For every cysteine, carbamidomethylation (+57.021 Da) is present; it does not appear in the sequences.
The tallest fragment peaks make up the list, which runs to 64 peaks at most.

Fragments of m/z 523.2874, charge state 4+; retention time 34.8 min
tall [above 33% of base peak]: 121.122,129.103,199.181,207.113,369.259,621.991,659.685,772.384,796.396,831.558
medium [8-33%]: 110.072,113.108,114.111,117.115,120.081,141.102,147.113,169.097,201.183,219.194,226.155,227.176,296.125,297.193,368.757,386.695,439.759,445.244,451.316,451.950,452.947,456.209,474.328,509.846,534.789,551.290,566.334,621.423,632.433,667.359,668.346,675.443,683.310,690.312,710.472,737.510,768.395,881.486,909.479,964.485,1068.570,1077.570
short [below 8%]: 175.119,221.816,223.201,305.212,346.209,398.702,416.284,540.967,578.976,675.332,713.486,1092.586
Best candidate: ILEDRPANLPAKPAEEAQK
Confidence: confident, 99%
Modifications: none | Error: +1.8 ppm | Explained intensity: 34% | From protein: TBC1 domain family member 14 (TBC1D14, Q9P2M4) | Residues: 315-333 | Species: Homo sapiens | Measured neutral mass: 2089.120 Da
Fragment matches:
- y1-H2O, 129.103
- y7, 772.384
- a2, 199.181
- y18+++, 659.685
- y17+++, 621.991
- b8, 909.479
- y7++, 386.695
- y10++, 534.789
- internal PAK, 297.193
- y1, 147.113
- b2, 227.176
- a8, 881.486
- y10, 1068.570
- y6, 675.332
- y3, 346.209
- y16+++, 578.976

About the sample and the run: Species of origin: Homo sapiens. The sample: material: kidney tissue; method: LC-MS/MS, Q Exactive HF. MS2 fragmentation method: HCD.